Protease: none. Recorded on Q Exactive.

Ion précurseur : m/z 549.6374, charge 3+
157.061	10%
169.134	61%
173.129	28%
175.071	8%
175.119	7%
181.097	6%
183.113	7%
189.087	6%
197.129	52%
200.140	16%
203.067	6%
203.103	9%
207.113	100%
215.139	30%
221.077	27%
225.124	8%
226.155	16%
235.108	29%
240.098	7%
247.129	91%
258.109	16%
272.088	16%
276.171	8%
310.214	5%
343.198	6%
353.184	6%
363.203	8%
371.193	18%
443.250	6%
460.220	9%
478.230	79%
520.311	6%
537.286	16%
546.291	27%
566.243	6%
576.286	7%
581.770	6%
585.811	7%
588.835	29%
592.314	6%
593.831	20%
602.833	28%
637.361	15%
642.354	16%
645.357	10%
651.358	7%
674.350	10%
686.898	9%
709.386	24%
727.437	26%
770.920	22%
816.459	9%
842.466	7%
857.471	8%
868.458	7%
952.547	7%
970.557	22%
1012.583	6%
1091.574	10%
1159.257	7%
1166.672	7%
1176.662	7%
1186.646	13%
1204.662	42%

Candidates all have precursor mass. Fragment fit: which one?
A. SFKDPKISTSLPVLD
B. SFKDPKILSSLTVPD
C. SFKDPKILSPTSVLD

Option: A; peptide: SFKDPKISTSLPVLD.

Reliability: 0.99
Annotation:
169.13,int(PV-CO)
189.09,int(ST)
197.13,int(PV)
207.11,a2
226.16,int(PK)
235.11,b2
247.13,y2
276.17,int(FK)
310.21,int(LPV)
363.20,b3
443.25,y4
460.22,b4-H2O
478.23,b4
537.29,b10-H2O++
546.29,b10++
593.83,b11-H2O++
602.83,b11++
642.35,b12-H2O++
651.36,b12++
816.46,b7
1091.57,b10
1176.66,a11
1186.65,b11-H2O
1204.66,b11